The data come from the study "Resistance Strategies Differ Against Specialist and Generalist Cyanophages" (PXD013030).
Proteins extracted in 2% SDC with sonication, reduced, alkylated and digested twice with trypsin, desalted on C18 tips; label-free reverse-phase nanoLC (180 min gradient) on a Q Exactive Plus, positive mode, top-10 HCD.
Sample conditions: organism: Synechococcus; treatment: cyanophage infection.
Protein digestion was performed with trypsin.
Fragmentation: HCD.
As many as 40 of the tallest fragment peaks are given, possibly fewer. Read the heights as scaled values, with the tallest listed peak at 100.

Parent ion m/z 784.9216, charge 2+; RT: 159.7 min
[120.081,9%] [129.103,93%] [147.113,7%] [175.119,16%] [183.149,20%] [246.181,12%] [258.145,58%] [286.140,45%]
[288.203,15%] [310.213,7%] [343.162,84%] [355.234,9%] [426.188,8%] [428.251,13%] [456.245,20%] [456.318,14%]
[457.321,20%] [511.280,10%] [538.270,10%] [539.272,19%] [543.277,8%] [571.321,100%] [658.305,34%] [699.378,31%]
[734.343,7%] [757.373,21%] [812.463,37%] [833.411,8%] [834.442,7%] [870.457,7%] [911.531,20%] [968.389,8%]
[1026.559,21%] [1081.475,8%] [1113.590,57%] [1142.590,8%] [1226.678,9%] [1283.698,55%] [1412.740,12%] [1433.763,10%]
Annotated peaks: 129.103: a_1, 175.119: y_1, 258.145: a_2, 286.140: b_2, 288.203: y_2, 343.162: b_3, 428.251: a_4, 456.245: b_4, 543.277: b_5, 571.321: y_5, 658.305: b_6, 699.378: y_6, 757.373: b_7, 812.463: y_7, 870.457: b_8, 911.531: y_8, 1026.559: y_9, 1113.590: y_10, 1226.678: y_11, 1283.698: y_12, 1412.740: y_13
Plausible peptides: {"[+57.0215]-VEGLSDVLQPGEIR": "85%", "something unlisted": "15%"}
Formula: C67H113N19O24; Monoisotopic mass: 1567.8206 Da; Mass error: +5.1 ppm; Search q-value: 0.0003